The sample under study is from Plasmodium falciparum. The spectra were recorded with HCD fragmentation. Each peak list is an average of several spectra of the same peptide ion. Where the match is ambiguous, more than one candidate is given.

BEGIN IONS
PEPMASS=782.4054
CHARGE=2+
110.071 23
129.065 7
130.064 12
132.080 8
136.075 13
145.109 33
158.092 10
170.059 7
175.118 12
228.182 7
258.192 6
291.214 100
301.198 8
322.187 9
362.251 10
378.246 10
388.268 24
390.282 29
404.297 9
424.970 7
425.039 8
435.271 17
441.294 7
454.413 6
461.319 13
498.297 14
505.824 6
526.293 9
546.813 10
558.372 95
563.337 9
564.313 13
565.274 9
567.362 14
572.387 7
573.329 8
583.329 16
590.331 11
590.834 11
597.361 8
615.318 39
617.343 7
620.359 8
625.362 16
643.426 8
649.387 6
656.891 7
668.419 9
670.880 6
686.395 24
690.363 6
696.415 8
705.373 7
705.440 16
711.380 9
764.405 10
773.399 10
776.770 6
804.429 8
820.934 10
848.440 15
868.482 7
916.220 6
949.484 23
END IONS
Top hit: [iTRAQ4plex]-LNQDTHFELFR
Assignment confidence: 99%
Modified residues: an iTRAQ 4-plex tag on the N-terminus
Chemical formula: C68[13C]3H106N19[15N]O20
Monoisotopic mass: 1562.7963 Da
Bonds covered: 8 of 10
Order not fixed by the main ion series: N2-D4
Ion assignments: 110.071 immonium H | 145.109 whole tag | 158.092 y1-NH3 | 175.118 y1 | 258.192 b1 | 322.187 y2 | 435.271 y3 | 564.313 y4 | 565.274 b8++ | 615.318 b4 | 711.380 y5 | 773.399 precursor-H2O++ | 848.440 y6 | 949.484 y7